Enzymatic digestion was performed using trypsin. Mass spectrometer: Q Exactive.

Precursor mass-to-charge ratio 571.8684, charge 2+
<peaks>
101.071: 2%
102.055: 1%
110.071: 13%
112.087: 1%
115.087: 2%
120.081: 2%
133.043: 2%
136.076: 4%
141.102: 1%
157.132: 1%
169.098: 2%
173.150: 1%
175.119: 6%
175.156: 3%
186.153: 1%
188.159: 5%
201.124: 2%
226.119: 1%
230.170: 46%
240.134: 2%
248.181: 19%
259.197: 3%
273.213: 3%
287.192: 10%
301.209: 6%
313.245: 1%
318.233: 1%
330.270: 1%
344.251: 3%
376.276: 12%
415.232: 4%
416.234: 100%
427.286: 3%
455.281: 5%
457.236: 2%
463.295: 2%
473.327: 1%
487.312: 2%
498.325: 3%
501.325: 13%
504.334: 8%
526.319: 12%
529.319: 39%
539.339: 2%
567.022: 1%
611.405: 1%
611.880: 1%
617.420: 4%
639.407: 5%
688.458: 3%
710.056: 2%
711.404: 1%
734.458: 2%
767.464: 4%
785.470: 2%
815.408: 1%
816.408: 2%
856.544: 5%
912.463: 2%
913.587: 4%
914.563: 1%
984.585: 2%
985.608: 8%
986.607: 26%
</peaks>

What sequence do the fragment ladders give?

With a charge of 2+, the precursor at m/z 571.8684 amounts to 1141.722 Da as a neutral molecule.

Take water plus a proton (19.018) as the start and read the y series from the C-terminus:
y1 376.276: +357.258 = K(+229.16)
y2 504.334: +128.058 = Q
y3 617.420: +113.086 = L/I
y4 688.458: +71.038 = A
y6 856.544: +168.086 = a gap that could be A + P
MH+ minus the last y ion: 286.19 = G with the terminal +229.16

b series (read from the N-terminus; start 1.007, a proton):
b1 287.192: +286.185 = G with the terminal +229.16
b3 455.281: +168.089 = a gap that could be A + P
b4 526.319: +71.038 = A
b5 639.407: +113.088 = L/I
b6 767.464: +128.057 = Q
Step from the last b ion to MH+ less water: 357.25 = K(+229.16)

These steps get as far as [+229.1629]-G{168.089}ALQK[+229.1629], leaving the gaps open. L stands for leucine or isoleucine, which have the same mass.

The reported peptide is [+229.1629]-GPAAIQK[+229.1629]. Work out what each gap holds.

168.089 = PA (calculated 168.090)
Calculated mass 1141.722 Da; observed 1141.722 Da.

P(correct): 99%
Matched peaks: {"101.071": "imm. Q", "230.170": "intact tag", "259.197": "a1", "287.192": "b1", "376.276": "y1", "427.286": "a3", "455.281": "b3", "487.312": "y2-NH3", "498.325": "a4", "504.334": "y2", "526.319": "b4", "611.405": "a5", "617.420": "y3", "639.407": "b5", "688.458": "y4", "767.464": "b6", "856.544": "y6"}